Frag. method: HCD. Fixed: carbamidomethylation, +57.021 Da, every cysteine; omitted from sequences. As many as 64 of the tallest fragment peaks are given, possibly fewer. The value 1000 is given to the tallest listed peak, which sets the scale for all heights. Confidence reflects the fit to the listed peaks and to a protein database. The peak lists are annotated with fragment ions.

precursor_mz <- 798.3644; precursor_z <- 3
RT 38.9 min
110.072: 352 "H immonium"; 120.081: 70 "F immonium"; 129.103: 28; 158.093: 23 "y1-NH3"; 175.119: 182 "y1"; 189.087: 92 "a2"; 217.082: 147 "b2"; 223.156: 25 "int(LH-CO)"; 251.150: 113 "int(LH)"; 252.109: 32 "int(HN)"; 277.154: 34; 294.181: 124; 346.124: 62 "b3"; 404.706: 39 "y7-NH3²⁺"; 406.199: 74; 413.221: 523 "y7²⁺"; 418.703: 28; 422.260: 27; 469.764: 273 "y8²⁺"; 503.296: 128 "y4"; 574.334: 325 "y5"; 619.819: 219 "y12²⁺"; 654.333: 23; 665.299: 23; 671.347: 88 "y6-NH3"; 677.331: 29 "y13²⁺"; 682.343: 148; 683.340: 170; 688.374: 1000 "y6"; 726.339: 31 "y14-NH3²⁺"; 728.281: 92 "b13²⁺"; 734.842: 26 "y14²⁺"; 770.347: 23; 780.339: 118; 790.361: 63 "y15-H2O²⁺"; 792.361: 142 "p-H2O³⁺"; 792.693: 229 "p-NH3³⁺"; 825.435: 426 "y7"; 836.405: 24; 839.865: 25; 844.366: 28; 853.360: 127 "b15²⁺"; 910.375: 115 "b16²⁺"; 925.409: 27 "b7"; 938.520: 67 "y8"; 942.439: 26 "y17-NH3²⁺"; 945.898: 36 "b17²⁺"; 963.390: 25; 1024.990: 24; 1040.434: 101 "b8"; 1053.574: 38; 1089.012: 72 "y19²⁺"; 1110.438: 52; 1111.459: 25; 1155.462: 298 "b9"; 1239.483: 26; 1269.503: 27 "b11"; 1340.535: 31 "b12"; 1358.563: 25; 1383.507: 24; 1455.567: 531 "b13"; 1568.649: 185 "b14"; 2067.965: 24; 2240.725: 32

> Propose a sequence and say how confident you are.
SEEFFREDDGGADLHNATNLR [confident, 99%]

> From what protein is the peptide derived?
Uncharacterized protein KIAA0930 (KIAA0930, Q6ICG6), residues 328 to 348.

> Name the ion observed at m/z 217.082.
m/z 217.082 = b2; the first 2 residues (SE), charge 1+.